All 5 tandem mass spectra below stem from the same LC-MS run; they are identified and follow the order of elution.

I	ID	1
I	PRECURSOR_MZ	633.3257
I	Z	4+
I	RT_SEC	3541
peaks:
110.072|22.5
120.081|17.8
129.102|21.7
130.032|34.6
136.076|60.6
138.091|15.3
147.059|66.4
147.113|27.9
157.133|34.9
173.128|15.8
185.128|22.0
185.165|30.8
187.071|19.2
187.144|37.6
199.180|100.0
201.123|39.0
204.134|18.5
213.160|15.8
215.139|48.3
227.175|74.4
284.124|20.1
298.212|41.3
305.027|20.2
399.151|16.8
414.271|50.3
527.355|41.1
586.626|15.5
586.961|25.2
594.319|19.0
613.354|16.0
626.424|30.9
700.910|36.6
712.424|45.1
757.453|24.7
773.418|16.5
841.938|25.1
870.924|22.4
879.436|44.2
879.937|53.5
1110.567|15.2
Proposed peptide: LLAITSC[+71.0371]PNGIAHTYMAAENLQK (0.90)
Annotated peaks: {"199.180": "a2", "227.175": "b2", "136.076": "imm Y", "879.937": "b16²⁺ iso1", "879.436": "b16²⁺", "298.212": "b3", "147.113": "y1", "586.961": "y16³⁺ iso1", "110.072": "imm H", "870.924": "b16-NH3²⁺", "129.102": "y1-H2O", "773.418": "b7", "586.626": "y16³⁺", "138.091": "y2²⁺"}

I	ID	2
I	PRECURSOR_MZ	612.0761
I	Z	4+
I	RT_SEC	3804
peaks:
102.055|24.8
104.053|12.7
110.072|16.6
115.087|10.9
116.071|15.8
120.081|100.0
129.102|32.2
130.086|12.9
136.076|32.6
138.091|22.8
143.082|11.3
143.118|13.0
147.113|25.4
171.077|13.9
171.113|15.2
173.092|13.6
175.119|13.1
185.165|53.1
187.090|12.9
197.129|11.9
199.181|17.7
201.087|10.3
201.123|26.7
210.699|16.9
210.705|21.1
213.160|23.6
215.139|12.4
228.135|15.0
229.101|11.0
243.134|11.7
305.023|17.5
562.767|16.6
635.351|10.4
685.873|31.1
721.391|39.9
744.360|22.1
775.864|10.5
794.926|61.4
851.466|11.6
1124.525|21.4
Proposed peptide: VISTDPMIFATIRPNNIQASEK (0.90)
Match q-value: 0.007
Annotated peaks: {"120.081": "imm F", "794.926": "y14²⁺", "185.165": "a2", "721.391": "y13²⁺", "129.102": "y1-H2O", "685.873": "y12²⁺", "201.123": "internal IS", "147.113": "y1", "102.055": "imm E", "213.160": "b2", "744.360": "b7", "228.135": "internal NI", "173.092": "y3-H2O²⁺", "130.086": "y1-NH3", "104.053": "imm M", "215.139": "internal TI", "197.129": "internal TI-H2O", "851.466": "y15²⁺", "229.101": "internal PM", "635.351": "y11²⁺"}

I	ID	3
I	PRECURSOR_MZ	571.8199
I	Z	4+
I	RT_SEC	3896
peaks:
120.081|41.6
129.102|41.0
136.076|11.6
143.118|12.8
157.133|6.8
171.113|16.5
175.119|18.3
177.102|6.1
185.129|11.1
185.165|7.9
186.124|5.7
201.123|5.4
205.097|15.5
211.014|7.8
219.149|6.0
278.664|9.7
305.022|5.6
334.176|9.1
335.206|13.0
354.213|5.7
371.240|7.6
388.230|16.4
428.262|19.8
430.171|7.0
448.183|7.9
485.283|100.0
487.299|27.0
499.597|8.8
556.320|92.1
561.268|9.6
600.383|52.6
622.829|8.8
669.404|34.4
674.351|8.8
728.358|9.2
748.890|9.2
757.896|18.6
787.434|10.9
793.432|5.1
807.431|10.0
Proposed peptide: VAYVKPAADLTDLNNVIVVNR (0.90)
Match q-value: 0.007
Annotated peaks: {"600.383": "y5", "487.299": "y4", "175.119": "y1", "171.113": "b2", "388.230": "y3", "143.118": "a2", "136.076": "imm Y", "334.176": "b3", "622.829": "b12²⁺"}

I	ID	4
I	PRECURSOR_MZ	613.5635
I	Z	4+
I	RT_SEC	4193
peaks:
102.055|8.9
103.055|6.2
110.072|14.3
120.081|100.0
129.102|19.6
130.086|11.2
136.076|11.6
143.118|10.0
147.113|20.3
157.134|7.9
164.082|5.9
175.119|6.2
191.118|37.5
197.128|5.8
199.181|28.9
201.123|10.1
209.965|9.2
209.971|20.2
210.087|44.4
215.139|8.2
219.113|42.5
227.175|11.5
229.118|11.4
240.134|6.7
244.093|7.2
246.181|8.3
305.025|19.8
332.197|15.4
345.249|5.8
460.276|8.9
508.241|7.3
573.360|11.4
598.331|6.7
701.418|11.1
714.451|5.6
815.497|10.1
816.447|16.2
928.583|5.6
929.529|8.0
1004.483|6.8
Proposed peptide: FALIDESKVDQEM[+15.9949]LDQIDVVK (0.99)
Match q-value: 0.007
Annotated peaks: {"120.081": "imm F", "219.113": "b2", "191.118": "a2", "199.181": "internal LI-CO", "147.113": "y1", "129.102": "y1-H2O", "816.447": "y7", "332.197": "b3", "227.175": "internal LI", "229.118": "internal ID", "573.360": "y5", "130.086": "y1-NH3", "701.418": "y6", "201.123": "internal ID-CO", "102.055": "imm E", "460.276": "y4", "246.181": "y2", "929.529": "y8", "244.093": "internal DQ", "345.249": "y3"}

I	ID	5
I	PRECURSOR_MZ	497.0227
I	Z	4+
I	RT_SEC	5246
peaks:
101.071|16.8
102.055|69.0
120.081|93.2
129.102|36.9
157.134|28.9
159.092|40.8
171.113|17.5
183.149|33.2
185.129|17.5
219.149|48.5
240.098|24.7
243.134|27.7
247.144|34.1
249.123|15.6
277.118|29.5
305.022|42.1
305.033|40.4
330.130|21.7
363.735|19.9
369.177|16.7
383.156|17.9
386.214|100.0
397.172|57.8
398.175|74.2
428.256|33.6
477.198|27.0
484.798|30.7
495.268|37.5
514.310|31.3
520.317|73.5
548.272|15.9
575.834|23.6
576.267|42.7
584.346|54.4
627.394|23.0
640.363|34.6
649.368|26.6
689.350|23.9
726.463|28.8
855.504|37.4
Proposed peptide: VFEEALEQAIEVLKPGGR (0.99)
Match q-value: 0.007
Annotated peaks: {"386.214": "y4", "120.081": "imm F", "520.317": "y10²⁺", "102.055": "imm E", "584.346": "y11²⁺", "219.149": "a2", "576.267": "b5", "855.504": "y8", "247.144": "b2", "428.256": "y8²⁺", "514.310": "y5", "484.798": "y9²⁺", "277.118": "internal FE", "157.134": "internal AL-CO", "726.463": "y7", "243.134": "internal LE", "477.198": "internal FEEA", "689.350": "b6", "575.834": "y11-NH3²⁺", "627.394": "y6", "330.130": "internal EEA", "363.735": "y7²⁺", "185.129": "internal AL", "101.071": "imm Q", "548.272": "a5", "249.123": "internal FE-CO"}

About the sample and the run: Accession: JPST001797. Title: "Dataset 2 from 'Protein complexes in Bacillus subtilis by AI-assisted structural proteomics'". Species: Bacillus subtilis subsp. subtilis str. 168. Whole-cell crosslinking mass spectrometry maps protein-protein interactions in Bacillus subtilis. Cells were crosslinked in suspension with the cleavable crosslinker DSSO, lysed, and this dataset covers the cell debris (insoluble) proteome, digested, enriched and fractionated by strong cation exchange and peptide size exclusion chromatography. Interactions were used to validate AlphaFold-Multimer structural models. Sample conditions: strain: 168; material: cell debris (insoluble fraction); treatment: in-cell crosslinking with DSSO; fraction: SCX 3, SEC 8. Peptides were produced with trypsin as the protease. The mass spectrometer was Q Exactive HF.